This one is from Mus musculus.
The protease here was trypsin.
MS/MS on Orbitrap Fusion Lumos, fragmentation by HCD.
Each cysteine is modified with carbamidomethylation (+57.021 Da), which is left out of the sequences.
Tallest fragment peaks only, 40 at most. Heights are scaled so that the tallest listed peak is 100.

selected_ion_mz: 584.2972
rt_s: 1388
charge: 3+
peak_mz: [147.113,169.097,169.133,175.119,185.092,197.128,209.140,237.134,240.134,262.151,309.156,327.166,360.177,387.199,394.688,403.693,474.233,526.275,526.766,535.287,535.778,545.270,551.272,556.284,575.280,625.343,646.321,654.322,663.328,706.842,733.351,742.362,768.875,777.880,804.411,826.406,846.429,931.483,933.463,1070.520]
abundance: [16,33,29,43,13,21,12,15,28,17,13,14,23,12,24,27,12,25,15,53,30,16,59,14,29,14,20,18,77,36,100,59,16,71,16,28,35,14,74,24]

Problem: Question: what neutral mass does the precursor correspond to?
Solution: That works out to 1749.870 Da: (m/z − 1.00728) × 3.

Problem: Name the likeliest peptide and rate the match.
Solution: VPAASPSAHSISASTPDR 0.99

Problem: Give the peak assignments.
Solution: [(733.351, "y7"), (663.328, "y13++"), (933.463, "y9"), (777.880, "y16++"), (742.362, "y15++"), (551.272, "y17+++"), (175.119, "y1"), (706.842, "y14++"), (846.429, "y8"), (169.097, "internal-PA"), (169.133, "a2"), (575.280, "y5"), (240.134, "internal-PAA"), (826.406, "y17++"), (1070.520, "y10"), (197.128, "b2"), (646.321, "y6"), (654.322, "y13-H2O++"), (768.875, "y16-H2O++"), (526.766, "y10-H2O++"), (327.166, "internal-PAAS"), (185.092, "internal-SP"), (387.199, "y3")]